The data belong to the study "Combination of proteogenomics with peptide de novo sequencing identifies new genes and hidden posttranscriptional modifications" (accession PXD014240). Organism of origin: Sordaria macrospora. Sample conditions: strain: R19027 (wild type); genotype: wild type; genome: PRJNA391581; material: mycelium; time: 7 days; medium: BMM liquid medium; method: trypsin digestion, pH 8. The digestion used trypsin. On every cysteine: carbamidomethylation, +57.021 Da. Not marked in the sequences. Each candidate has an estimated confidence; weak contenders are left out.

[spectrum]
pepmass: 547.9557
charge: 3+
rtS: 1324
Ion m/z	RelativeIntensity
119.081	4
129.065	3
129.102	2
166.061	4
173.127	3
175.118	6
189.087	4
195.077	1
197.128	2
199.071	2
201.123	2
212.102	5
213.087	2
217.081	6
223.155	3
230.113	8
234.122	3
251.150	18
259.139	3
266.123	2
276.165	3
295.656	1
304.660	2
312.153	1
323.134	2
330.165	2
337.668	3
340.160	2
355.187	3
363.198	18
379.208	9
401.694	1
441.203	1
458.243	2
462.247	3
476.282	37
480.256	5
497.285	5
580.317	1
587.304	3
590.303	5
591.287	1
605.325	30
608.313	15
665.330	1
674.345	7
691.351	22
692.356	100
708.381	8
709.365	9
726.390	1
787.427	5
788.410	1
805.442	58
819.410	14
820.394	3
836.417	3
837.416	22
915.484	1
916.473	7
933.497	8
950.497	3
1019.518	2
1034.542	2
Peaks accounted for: y1+ at 175.118 | y2+ at 276.165 | y3+ at 363.198 | y4+ at 476.282 | y5+ at 605.325 | y6+ at 692.356 | y7+ at 805.442 | y8+ at 933.497 | y9+ at 1034.542 | b2+ at 251.150 | b3+ at 379.208 | b4+ at 480.256 | b5+ at 608.313 | b5++ at 304.660 | b6+ at 709.365 | b6++ at 355.187 | b7+ at 837.416 | b8+ at 950.497 | y2-NH3+ at 259.139 | y6-H2O+ at 674.345 | y7-H2O+ at 787.427 | y7-NH3+ at 788.410 | y8-H2O+ at 915.484 | y8-NH3+ at 916.473 | y8-H2O++ at 458.243 | b4-H2O+ at 462.247 | b5-H2O+ at 590.303 | b5-NH3+ at 591.287 | b5-H2O++ at 295.656 | b6-H2O+ at 691.351 | b7-H2O+ at 819.410 | b7-NH3+ at 820.394 | b9-H2O+ at 1019.518 | a2+ at 223.155 | a5+ at 580.317 | LS-CO internal at 173.127 | ST internal at 189.087 | SE-H2O internal at 199.071 | LS internal at 201.123 | QT-H2O internal at 212.102 | SE internal at 217.081 | QT internal at 230.113 | HQ internal at 266.123 | LSE-H2O internal at 312.153 | LSE internal at 330.165
Match: LHQTQTQLSELSTR (near certain)
Modified residues: none | Monoisotopic mass: 1640.8482 Da | Share of listed intensity explained: 90% | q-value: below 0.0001 | Taxon: Sordaria macrospora | Neutral mass: 1640.845 Da